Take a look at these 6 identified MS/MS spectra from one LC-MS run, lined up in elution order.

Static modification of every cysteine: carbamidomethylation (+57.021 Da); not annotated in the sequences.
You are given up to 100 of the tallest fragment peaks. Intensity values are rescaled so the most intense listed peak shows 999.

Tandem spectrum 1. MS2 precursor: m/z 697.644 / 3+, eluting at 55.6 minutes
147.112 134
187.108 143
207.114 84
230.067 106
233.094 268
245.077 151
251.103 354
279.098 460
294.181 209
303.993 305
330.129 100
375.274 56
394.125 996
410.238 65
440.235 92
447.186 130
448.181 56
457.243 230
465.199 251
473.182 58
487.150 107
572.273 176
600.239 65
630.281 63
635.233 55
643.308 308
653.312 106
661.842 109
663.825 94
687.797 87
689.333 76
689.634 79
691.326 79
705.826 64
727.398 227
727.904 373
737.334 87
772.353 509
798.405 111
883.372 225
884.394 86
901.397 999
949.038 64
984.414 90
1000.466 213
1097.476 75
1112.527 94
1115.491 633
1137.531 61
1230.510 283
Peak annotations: 798.405 is y6 | 487.150 is b4-NH3 | 1112.527 is y10 | 440.235 is y3 | 687.797 is y12++ | 737.334 is y13++ | 600.239 is b5-NH3 | 630.281 is y11++
Suggested sequence: QMDELVDM(ox)GGEATAWHQR at M+1, high, 90%
Elemental formula: C86H132N26O31S2
Cleavages seen: 6 of 17
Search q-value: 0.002
Protein: Synaptic vesicle glycoprotein 2A (sv2a, E7F6Z2)
Location: 394-411

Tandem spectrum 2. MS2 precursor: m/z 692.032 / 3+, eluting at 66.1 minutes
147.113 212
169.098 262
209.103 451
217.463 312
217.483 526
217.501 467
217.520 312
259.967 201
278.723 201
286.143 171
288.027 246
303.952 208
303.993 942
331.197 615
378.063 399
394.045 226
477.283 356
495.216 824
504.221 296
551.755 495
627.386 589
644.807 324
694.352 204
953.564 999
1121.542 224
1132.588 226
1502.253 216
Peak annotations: 953.564 is y9 | 495.216 is b9-H2O++ | 331.197 is y3 | 551.755 is b10-H2O++ | 209.103 is b2 | 477.283 is y9++ | 644.807 is b12++ | 504.221 is b9++ | 169.098 is internal PA | 147.113 is y1 | 694.352 is b13++
Suggested sequence: HAIDAHM(ox)QSIPAVLEIPSK at M+1, high, 90%
Elemental formula: C91H149N25O28S
Cleavages seen: 7 of 18
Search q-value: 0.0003
Protein: V-type proton ATPase subunit F (atp6v1f, Q6DRK0)
Location: 76-94

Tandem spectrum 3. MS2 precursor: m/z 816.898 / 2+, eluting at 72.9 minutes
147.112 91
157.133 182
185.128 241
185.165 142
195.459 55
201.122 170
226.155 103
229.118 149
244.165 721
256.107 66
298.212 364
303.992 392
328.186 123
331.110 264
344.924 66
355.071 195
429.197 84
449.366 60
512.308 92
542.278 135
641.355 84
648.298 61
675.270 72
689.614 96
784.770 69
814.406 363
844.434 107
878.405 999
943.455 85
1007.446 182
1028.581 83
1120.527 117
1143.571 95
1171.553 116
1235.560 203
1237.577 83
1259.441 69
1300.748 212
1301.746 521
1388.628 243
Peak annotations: 244.165 is y2 | 1388.628 is b12 | 201.122 is a2 | 229.118 is b2 | 844.434 is y7 | 226.155 is y2-H2O | 1143.571 is y10 | 147.112 is y1 | 429.197 is internal EDAI | 1028.581 is y9 | 675.270 is b6
Suggested sequence: DIMEDAIEDKLDPK at M+1, very high, 99%
Elemental formula: C69H114N16O27S
Cleavages seen: 7 of 13
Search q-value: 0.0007
Protein: Syntaxin-binding protein 1 (stxbp1b, A2BGE0)
Location: 485-498

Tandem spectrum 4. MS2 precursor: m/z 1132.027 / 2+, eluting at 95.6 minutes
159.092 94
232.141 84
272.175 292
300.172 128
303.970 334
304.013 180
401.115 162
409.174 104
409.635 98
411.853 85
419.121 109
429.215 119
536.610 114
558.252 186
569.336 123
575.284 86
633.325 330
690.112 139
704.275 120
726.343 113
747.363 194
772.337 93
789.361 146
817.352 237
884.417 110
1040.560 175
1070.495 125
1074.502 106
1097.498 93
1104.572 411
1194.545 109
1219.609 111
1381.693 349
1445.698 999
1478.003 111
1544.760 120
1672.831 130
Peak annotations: 1445.698 is y12 | 1104.572 is y9 | 1381.693 is y12-CH4SO | 633.325 is y5 | 272.175 is a2 | 817.352 is b6 | 747.363 is y6 | 558.252 is b4 | 401.115 is internal EEC-H2O | 789.361 is a6 | 300.172 is b2 | 1544.760 is y13 | 429.215 is b3 | 1219.609 is y10 | 419.121 is internal EEC | 159.092 is immonium W
Suggested sequence: WIEECVPEDPFLNPELM(ox)K at M+1, very high, 99%
Elemental formula: C102H152N22O32S2
Cleavages seen: 9 of 17
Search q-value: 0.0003
Protein: Guanine nucleotide-binding protein subunit gamma (gng13b, Q6DH00)
Location: 37-54

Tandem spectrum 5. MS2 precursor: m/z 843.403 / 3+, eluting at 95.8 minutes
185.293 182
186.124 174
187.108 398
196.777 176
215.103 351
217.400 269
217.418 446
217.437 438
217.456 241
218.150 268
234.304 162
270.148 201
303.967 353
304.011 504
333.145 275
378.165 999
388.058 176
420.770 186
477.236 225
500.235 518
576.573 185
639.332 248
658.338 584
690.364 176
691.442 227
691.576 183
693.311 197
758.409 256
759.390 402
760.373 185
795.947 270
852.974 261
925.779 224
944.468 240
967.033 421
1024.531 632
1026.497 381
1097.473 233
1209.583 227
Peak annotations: 378.165 is b3 | 658.338 is y6 | 500.235 is internal PSSID | 759.390 is y7 | 187.108 is a2 | 215.103 is b2 | 218.150 is y2 | 944.468 is y9 | 477.236 is b4
Suggested sequence: DVYVPSSIDIFEAM(ox)GQTPDDIAK at M+1, high, 90%
Elemental formula: C111H171N25O40S
Cleavages seen: 7 of 22
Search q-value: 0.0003
Protein: Retinol dehydrogenase 8 (rdh8a, Q6PC70)
Location: 221-243

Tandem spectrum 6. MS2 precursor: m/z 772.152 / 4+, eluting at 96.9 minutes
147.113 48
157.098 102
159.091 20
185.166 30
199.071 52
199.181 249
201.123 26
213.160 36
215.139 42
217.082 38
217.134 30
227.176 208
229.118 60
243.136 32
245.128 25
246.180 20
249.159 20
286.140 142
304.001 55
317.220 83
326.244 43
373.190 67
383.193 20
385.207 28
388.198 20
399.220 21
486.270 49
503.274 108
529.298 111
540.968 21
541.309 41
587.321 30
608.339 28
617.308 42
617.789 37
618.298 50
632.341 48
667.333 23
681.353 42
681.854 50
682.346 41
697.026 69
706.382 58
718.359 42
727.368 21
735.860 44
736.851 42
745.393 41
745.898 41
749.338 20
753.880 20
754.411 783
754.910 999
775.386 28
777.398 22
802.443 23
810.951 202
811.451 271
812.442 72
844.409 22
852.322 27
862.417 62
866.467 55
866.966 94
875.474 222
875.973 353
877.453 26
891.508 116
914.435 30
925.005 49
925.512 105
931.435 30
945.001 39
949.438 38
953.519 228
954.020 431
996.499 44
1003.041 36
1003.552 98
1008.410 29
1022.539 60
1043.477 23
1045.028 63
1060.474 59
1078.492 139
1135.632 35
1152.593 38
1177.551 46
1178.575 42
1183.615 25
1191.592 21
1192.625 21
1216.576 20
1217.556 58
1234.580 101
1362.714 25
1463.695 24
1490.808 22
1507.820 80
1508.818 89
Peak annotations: 754.910 is y13++ isotope | 754.411 is y13++ | 954.020 is y17++ isotope | 875.973 is y15++ isotope | 811.451 is y14++ isotope | 199.181 is a2 | 953.519 is y17++ | 875.474 is y15++ | 227.176 is b2 | 810.951 is y14++ | 286.140 is internal EVG | 1078.492 is b11 | 891.508 is y8 | 529.298 is y5 | 503.274 is y13+++ | 925.512 is y16++ isotope | 157.098 is internal VG | 1234.580 is b13 | 866.966 is y15-NH3++ | 1508.818 is y13 isotope | 317.220 is y3 | 1507.820 is y13 | 373.190 is internal PFQ | 862.417 is b9 | 1022.539 is y9 | 229.118 is internal EV | 1060.474 is b11-H2O | 866.467 is y15-H2O++ | 199.071 is internal SE-H2O | 925.005 is y16++ | 486.270 is internal LPFQ | 632.341 is y11++ | 147.113 is y1 | 1177.551 is b12 | 326.244 is b3 | 718.359 is b7 | 215.139 is internal EL-CO | 617.308 is internal PFQLM | 745.898 is y13-NH3++ | 745.393 is y13-H2O++ | 945.001 is y17-NH3++ | 217.082 is internal SE | 949.438 is b10 | 1003.041 is y18++ | 213.160 is internal IV | 1135.632 is y10 | 243.136 is internal EL | 217.134 is internal PF-CO | 185.166 is internal IV-CO | 587.321 is b6 | 931.435 is b10-H2O | 775.386 is b8 | 608.339 is internal PKPDAV | 385.207 is internal EVGV | 201.123 is internal EV-CO | 245.128 is internal PF | 802.443 is y14-NH3++ | 844.409 is b9-H2O | 540.968 is y14+++ | 1216.576 is b13-H2O | 383.193 is internal PDAV | 246.180 is y2
Suggested sequence: LIVGGM(ox)MGSSEVGVELPFQLMHPKPDAVK at M+3, high, 90%; LIVGGMM(ox)GSSEVGVELPFQLMHPKPDAVK at M+3, very low, 10%
Same sequence; the site is what is uncertain.
Elemental formula: C137H224N34O40S3
Cleavages seen: 21 of 28
Protein: S-arrestin (saga, Q6NUV2)
Location: 328-356

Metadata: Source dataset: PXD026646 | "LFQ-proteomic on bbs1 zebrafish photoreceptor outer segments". Origin (species): Danio rerio. Experimental condition: material: photoreceptor outer segments (retina); genotype: wild type sibling; time: adult, 5 months; extract: sucrose gradient enriched outer segments. Cleavage enzyme: trypsin. Fragmentation by HCD; spectra measured on Q Exactive HF.